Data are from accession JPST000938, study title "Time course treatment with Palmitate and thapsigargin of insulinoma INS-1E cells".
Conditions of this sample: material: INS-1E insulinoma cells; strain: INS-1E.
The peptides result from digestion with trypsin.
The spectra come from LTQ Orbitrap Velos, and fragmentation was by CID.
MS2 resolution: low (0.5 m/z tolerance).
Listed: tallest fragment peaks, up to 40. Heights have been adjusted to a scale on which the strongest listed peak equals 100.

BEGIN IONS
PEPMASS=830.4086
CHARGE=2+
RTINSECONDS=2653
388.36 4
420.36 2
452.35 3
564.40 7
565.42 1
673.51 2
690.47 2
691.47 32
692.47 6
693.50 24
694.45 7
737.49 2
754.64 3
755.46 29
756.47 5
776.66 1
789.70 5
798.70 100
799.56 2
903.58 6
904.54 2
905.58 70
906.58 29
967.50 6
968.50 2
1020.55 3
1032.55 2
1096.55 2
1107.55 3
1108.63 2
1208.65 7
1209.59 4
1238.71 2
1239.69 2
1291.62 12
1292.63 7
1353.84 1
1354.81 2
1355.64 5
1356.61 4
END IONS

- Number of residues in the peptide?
  It has 11 residues.

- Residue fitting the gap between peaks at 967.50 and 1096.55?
  The peaks are 129.05 apart, matching glutamate (E) with residue mass 129.04.

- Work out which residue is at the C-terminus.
  Arginine (R)

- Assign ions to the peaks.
  564.40 y4, 693.50 y5, 905.58 y7, 1020.55 y8, 1107.55 y9, 1208.65 y10, 452.35 b1, 755.46 b4, 967.50 b6, 1096.55 b7, 737.49 b4-H2O, 1354.81 b9-H2O, 1355.64 b9-NH3, 565.42 y4 iso1, 694.45 y5 iso1, 756.47 b4 iso1, 906.58 y7 iso1, 968.50 b6 iso1, 1108.63 y9 iso1, 1209.59 y10 iso1, 1356.61 b9-NH3 iso1

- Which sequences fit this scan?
  1) (+304.21)-M(+15.99)TSDPDEYLLR: firm, 99%

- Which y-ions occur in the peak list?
  y4, y5, y7, y8, y9 and y10.

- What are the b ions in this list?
  b1, b4, b6 and b7.